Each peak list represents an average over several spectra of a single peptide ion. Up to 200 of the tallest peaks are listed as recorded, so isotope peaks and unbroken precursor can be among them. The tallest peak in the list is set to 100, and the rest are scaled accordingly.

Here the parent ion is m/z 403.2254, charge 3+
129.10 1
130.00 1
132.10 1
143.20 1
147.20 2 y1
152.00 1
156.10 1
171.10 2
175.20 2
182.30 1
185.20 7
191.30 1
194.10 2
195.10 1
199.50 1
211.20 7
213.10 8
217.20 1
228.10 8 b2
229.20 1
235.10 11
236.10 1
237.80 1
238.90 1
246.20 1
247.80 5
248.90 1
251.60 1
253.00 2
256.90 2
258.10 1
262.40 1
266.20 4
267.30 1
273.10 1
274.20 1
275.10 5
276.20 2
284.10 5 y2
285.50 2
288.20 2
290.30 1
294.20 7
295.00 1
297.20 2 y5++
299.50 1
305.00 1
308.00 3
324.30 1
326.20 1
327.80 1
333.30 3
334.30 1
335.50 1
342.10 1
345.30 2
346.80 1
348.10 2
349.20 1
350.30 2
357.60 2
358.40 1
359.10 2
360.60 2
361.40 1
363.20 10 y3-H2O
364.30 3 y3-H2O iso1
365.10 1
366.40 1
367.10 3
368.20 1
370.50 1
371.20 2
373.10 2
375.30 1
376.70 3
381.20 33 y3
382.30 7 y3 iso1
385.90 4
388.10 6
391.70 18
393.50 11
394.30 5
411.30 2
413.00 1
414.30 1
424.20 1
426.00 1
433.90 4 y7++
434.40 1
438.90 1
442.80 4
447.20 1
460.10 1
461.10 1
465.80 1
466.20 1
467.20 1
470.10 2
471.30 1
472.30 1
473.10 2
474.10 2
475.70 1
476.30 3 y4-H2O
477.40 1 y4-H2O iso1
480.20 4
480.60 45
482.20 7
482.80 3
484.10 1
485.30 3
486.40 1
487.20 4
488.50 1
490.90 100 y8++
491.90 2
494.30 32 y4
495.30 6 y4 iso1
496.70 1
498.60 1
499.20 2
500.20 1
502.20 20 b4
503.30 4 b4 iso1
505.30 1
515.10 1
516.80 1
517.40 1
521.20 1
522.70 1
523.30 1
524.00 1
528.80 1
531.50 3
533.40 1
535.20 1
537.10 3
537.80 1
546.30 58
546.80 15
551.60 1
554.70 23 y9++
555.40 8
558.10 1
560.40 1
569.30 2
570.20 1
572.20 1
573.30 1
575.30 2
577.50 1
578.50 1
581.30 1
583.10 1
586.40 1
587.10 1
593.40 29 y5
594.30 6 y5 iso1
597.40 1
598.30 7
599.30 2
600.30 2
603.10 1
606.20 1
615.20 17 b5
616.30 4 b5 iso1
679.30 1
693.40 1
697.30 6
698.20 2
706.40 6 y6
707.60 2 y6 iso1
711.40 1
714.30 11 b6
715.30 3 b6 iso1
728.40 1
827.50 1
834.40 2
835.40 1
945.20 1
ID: VQNC(cam)LVLPHK
Reliability: firm
Alternative assignments: none in contention
PTMs: carbamidomethylation on C4 | Calculated mass: 1206.6543 Da | Backbone bonds with an ion: 9 of 9 | Protein match: Probable mannose-1-phosphate guanyltransferase (SPBC13G1.02, O60064) | Protein positions: 393-402 | Species: Schizosaccharomyces pombe | Residues whose order the peaks leave open: none

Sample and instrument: Species: Schizosaccharomyces pombe. The fragmentation method was CID. Fragment masses are of low resolution, good to about 0.5 m/z.